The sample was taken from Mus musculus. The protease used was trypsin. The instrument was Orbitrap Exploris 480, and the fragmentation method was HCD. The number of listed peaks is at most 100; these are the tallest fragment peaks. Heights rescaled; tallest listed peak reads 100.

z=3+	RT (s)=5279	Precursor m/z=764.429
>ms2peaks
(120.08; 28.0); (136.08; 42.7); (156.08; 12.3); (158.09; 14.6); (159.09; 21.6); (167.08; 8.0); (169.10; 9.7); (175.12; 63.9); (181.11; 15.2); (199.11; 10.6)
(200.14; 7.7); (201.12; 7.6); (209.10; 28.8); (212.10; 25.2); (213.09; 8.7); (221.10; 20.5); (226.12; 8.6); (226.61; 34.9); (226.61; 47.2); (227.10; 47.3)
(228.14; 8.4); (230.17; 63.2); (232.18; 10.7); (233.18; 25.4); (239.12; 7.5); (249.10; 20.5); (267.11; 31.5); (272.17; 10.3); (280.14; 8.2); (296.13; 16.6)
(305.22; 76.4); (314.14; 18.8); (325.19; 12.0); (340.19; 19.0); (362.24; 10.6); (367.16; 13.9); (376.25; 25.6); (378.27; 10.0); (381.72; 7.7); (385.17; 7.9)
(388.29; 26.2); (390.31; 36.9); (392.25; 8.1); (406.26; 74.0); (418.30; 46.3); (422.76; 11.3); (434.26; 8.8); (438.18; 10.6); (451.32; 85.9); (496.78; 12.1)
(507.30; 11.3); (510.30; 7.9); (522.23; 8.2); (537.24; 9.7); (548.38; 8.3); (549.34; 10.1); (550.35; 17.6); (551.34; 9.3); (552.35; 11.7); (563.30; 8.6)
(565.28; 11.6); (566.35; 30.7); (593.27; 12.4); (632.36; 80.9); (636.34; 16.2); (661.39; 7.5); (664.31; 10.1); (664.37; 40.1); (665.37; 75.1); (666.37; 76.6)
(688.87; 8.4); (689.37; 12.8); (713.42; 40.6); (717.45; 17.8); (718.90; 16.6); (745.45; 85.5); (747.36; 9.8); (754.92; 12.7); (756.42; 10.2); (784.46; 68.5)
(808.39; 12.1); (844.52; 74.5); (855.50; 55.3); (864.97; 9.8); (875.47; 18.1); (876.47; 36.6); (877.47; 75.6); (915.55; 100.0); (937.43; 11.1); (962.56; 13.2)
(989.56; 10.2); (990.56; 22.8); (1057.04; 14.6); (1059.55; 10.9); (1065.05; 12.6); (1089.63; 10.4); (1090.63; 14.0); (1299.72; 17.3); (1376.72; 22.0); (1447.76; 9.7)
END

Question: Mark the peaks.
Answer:
- 451.32: y1 +K[TMTpro]
- 566.35: y2 +D
- 713.42: y3 +F
- 784.46: y4 +A
- 855.50: y5 +A
- 496.78: y6 2+ +H
- 1376.72: y10
- 688.87: y10 2+
- 1447.76: y11 +A
- 406.26: b1 +[TMTpro]-T
- 632.36: b3 +PE
- 745.45: b4 +I
- 844.52: b5 +V
- 915.55: b6 +A
- 1299.72: b10
- 718.90: b11 2+ +H
- 378.27: a1
- 717.45: a4
- 280.14: internal AHA
- 296.13: internal PES-H2O
- 314.14: internal PES
- 340.19: internal PEI
- 385.17: internal APES
- 510.30: internal PEIVA
- 522.23: internal PESAH
- 593.27: internal PESAHA
- 120.08: imm. F
- 305.22: tag ion
- 689.37: y10 2+ isotope

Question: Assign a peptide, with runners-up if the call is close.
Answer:
1. [TMTpro]-TPEIVAPESAHAAFDK[TMTpro] (confidence 99%)

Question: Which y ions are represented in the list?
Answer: y1, y2, y3, y4, y5, y6, y10 and y11.

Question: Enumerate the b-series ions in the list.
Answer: b1, b3, b4, b5, b6, b10 and b11.